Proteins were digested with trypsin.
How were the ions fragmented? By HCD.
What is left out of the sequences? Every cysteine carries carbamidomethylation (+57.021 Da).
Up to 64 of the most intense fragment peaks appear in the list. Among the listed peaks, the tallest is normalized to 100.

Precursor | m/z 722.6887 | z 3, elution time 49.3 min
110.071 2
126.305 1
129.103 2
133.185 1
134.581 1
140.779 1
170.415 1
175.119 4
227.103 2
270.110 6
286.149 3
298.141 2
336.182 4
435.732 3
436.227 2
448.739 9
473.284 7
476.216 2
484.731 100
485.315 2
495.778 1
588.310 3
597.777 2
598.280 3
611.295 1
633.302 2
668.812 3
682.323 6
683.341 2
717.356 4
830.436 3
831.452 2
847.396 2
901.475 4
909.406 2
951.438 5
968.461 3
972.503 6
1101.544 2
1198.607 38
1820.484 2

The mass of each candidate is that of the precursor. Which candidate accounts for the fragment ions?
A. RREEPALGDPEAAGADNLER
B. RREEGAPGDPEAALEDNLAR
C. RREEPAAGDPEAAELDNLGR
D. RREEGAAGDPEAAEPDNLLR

RREEGAPGDPEAALEDNLAR, option B.

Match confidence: secure, 99%
Matched peaks:
484.731 → b9++
1198.607 → y11
473.284 → y4
682.323 → b6-NH3
270.110 → PGD internal
972.503 → y9
951.438 → b9-NH3
901.475 → y8
717.356 → y6
175.119 → y1
668.812 → b13++
830.436 → y7
286.149 → b4++
968.461 → b9
588.310 → y5
598.280 → b11++ iso1
847.396 → b16++
597.777 → b11++
633.302 → b12++
227.103 → PE internal
1101.544 → y10
476.216 → b9-NH3++
298.141 → PEA internal
611.295 → b5-NH3